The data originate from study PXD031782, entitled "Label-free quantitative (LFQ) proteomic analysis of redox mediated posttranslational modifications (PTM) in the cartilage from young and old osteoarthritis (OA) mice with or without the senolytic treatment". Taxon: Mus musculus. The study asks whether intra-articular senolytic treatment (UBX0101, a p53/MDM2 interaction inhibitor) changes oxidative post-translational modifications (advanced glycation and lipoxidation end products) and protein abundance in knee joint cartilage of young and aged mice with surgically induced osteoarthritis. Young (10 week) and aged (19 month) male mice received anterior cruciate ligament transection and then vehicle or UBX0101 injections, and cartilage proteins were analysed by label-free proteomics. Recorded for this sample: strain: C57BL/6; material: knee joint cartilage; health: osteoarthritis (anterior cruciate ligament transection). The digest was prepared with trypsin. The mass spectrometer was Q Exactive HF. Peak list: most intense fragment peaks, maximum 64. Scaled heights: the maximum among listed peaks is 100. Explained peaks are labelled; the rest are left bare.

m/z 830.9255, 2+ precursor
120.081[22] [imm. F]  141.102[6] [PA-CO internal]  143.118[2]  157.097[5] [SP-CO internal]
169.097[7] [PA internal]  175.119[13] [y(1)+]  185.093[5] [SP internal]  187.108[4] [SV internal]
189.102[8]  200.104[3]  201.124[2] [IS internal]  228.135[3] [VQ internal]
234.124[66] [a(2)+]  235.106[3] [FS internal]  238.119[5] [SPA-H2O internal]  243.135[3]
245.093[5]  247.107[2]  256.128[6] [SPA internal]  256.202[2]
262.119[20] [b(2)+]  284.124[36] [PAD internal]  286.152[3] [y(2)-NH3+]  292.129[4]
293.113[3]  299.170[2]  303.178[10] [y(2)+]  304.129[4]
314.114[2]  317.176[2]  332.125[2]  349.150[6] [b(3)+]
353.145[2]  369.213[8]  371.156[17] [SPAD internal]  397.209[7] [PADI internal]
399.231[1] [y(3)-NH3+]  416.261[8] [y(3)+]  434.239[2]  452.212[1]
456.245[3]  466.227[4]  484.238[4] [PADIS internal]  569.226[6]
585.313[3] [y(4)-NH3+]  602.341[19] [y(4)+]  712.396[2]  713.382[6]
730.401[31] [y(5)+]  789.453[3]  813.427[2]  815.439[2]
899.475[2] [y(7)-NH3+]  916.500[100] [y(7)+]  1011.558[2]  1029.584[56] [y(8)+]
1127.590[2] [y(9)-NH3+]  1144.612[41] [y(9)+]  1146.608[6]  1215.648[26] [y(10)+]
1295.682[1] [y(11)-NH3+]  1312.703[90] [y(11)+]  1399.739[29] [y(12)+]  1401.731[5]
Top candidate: [Carbamidomethyl]-GFSPADISVQWLQR, probability 70%
Measured neutral mass: 1659.836 Da